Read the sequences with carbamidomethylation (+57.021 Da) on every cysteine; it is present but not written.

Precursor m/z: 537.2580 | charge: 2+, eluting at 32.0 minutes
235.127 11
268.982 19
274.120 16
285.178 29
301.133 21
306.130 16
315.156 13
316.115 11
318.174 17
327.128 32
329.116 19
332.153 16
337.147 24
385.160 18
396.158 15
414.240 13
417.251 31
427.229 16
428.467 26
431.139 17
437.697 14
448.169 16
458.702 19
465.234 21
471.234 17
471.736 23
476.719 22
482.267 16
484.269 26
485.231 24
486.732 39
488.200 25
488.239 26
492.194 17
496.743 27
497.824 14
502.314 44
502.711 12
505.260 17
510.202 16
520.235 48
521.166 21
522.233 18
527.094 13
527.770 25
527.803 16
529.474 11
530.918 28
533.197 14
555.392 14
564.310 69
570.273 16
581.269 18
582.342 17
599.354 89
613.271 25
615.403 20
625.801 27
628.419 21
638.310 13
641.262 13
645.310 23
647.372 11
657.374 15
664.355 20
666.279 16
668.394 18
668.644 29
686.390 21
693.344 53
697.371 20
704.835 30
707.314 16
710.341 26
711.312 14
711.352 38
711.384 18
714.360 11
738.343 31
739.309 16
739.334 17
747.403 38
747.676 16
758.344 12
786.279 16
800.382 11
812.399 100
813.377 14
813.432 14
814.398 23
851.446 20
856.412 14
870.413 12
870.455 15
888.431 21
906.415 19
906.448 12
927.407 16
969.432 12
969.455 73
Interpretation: NFTM(+15.99)FVNGK [99%]
Molecular formula: C48H72N12O14S
Calculated mass: 1072.5012 Da
Error: +0.3 ppm
Matched intensity: 16%
Bond coverage: 6 of 8
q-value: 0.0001
Species: Brucella abortus
Fragment annotation: 318.174 = y(3), 417.251 = y(4), 564.310 = y(5), 711.352 = y(6), 812.399 = y(7), 510.202 = b(4), 927.407 = b(8), 471.234 = y(8)-H2O++, 492.194 = b(4)-H2O, 739.309 = b(6)-NH3, 505.260 = p-CH4SO++

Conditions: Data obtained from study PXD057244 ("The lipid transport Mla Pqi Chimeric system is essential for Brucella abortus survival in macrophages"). Sample species: Brucella abortus. Sample conditions: material: cell lysate; extract: Strep-tag affinity pull-down of MpcA (MagStrep XT beads). Proteins were subjected to digestion with trypsin. Spectra were acquired on timsTOF Pro.